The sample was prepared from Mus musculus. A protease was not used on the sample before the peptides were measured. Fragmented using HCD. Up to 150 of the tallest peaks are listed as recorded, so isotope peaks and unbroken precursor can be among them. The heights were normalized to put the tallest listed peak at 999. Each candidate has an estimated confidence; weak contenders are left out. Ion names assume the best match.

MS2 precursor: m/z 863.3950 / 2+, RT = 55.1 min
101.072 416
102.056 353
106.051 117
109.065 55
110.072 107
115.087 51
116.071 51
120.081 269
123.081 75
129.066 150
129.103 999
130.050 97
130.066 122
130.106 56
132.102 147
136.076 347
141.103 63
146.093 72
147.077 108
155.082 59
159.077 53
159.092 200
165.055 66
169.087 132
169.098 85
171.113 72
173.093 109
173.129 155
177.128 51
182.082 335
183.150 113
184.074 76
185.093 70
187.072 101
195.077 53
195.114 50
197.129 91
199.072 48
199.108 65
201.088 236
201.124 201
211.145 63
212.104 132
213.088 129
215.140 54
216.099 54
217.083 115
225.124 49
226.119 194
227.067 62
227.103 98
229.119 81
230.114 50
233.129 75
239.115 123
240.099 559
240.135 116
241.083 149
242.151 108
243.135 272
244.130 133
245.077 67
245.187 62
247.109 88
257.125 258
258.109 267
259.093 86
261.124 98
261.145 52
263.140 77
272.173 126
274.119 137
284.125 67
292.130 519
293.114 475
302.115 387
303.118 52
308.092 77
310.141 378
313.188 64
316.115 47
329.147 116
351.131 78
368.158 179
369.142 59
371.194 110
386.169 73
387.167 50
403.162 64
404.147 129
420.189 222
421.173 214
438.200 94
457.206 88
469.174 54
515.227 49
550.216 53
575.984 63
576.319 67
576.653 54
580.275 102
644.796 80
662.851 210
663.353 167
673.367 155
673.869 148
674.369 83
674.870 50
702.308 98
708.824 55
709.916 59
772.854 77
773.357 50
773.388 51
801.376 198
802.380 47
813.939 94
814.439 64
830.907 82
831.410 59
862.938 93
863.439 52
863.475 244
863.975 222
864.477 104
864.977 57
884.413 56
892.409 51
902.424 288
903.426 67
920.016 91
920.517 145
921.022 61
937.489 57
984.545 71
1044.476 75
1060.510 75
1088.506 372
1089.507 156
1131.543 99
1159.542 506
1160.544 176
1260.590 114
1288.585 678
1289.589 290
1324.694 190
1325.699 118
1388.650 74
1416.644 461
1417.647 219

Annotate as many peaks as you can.
182.082 = y1 +Y, 310.141 = y2 +Q, 438.200 = y3 +Q, 201.124 = b2 +LS, 702.308 = b6, 801.376 = b7 +V, 902.424 = b8 +T, 1088.506 = b9 +W, 1159.542 = b10 +A, 580.275 = b10(2+), 1288.585 = b11 +E, 644.796 = b11(2+), 1416.644 = b12 +Q, 708.824 = b12(2+), 772.854 = b13(2+) +Q, 292.130 = y2-H2O, 293.114 = y2-NH3, 420.189 = y3-H2O, 421.173 = y3-NH3, 550.216 = y4-NH3, 884.413 = b8-H2O, 173.129 = a2, 1060.510 = a9, 1131.543 = a10, 1260.590 = a11, 1388.650 = a12, 329.147 = internal AEQ, 368.158 = internal EQQ-H2O, 386.169 = internal EQQ, 387.167 = internal WAE, 457.206 = internal AEQQ, 515.227 = internal WAEQ, 101.072 = immonium Q, 102.056 = immonium E, 136.076 = immonium Y, 159.092 = immonium W, 773.357 = b13(2+) 13C, 802.380 = b7 13C, 903.426 = b8 13C, 1089.507 = b9 13C, 1160.544 = b10 13C, 1289.589 = b11 13C, 1417.647 = b12 13C

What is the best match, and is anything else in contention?
1. LSDDDRVTWAEQQY (prob. 99%)

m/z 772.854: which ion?
Identity of m/z 772.854: b13(2+) - the first 13 residues (LSDDDRVTWAEQQ), charge 2+.